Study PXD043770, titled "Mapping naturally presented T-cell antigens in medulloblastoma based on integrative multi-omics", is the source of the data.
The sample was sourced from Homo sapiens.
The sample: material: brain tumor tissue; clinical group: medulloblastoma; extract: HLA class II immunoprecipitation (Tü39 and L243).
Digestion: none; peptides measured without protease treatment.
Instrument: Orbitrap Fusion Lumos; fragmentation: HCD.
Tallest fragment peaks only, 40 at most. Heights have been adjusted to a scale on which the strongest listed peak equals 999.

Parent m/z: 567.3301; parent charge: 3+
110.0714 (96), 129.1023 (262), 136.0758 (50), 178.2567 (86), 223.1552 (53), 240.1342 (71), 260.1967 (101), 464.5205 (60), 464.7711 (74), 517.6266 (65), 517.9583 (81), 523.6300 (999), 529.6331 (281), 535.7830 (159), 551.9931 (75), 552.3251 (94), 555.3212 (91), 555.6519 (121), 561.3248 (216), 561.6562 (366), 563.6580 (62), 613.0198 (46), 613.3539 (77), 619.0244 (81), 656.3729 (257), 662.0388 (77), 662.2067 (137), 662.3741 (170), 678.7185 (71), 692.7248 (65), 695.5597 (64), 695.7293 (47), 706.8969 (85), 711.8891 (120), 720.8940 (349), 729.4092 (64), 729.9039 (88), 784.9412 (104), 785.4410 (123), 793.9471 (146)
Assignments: {"y2 +KL": 260.1967, "b9++": 535.7830, "b11++ +IK": 656.3729, "b12++ +E": 720.8940, "b13++ +K": 784.9412, "b12-H2O++": 711.8891, "parent-H2O+++": 561.3248, "parent-NH3+++": 561.6562, "b13++ isotope": 785.4410}
Peptide call: TAEREIVRDIKEKL
Match confidence: 0.90
Modifications: none
Error: +3.3 ppm
Explained intensity: 32%
Cleavages seen: 4 of 13
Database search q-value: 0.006
Observed mass: 1698.968 Da
Residues whose order the peaks leave open: T1-D9, I10-K11